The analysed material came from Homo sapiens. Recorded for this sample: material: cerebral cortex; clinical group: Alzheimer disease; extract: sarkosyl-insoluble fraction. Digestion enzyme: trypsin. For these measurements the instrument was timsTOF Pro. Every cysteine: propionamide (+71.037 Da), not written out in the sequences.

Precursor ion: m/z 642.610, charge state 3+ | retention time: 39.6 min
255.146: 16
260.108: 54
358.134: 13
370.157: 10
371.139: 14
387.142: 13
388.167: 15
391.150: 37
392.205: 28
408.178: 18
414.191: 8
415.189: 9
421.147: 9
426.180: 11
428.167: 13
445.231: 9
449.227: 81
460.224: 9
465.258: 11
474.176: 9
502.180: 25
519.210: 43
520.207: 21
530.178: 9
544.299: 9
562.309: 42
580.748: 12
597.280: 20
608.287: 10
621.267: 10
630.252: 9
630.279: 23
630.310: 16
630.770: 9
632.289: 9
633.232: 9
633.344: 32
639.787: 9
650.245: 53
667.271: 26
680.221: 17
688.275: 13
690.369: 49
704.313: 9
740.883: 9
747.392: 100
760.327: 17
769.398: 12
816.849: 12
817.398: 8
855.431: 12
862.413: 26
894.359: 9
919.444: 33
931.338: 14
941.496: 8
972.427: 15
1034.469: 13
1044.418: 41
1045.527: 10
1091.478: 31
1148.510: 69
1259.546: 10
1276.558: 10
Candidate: MQMQMQGGDGDGGALGHHV (very high)
PTMs: none
Elemental formula: C76H120N26O27S3
Calculated mass: 1924.7978 Da
Share of listed intensity explained: 61%
Source protein: Septin-2 (SEPTIN2, Q15019)
Protein positions: 343-361
Organism: Homo sapiens
Measured neutral mass: 1924.808 Da
Order taken from the database: M1-Q2, H18-V19
Fragment matches:
mz,ion
747.392,y8
449.227,y4
1148.510,y13
260.108,b2
650.245,b5
690.369,y7
519.210,b4
562.309,y5
391.150,b3
919.444,y10
633.344,y6
1091.478,y12
392.205,y3
862.413,y9
502.180,b4-17
630.279,y14-17^2
255.146,y2
388.167,internal QMQ
1034.469,y11
1276.558,y14
1259.546,y14-17
704.313,y15^2
445.231,internal LGHH
460.224,y10^2